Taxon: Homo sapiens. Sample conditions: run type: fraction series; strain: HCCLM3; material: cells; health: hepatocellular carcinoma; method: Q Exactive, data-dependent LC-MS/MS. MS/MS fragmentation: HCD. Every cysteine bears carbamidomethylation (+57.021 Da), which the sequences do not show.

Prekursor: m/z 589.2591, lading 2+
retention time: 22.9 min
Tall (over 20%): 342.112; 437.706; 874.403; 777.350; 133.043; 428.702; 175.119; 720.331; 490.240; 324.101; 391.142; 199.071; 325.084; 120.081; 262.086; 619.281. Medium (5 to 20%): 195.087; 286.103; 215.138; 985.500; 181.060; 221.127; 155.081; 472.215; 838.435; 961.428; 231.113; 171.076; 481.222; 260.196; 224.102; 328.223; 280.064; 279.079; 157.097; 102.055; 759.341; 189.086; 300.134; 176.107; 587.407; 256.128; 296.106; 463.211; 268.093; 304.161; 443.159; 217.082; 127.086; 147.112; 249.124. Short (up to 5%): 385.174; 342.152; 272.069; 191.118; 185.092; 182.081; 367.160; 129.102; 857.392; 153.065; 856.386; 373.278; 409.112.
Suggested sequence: ESSPGTEWER, almost certain
Calculated monoisotopic mass: 1176.5047 Da
Precursor mass error: -0.9 ppm
Intensity explained: 51%
From protein: Clathrin light chain A (CLTA, P09496)
Stretches of unproven order: E1-S2
Fragment ions: 175.119 (y1), 304.161 (y2), 490.240 (y3), 619.281 (y4), 720.331 (y5), 777.350 (y6), 874.403 (y7), 437.706 (y7^2), 961.428 (y8), 481.222 (y8^2), 217.082 (b2), 759.341 (y6-H2O), 856.386 (y7-H2O), 428.702 (y7-H2O^2), 472.215 (y8-H2O^2), 199.071 (b2-H2O), 286.103 (b3-H2O), 102.055 (a1), 189.086 (a2), 127.086 (int. PG-CO), 155.081 (int. PG), 157.097 (int. SP-CO), 185.092 (int. SP), 256.128 (int. PGT), 385.174 (int. PGTE), 857.392 (y7-H2O isotope)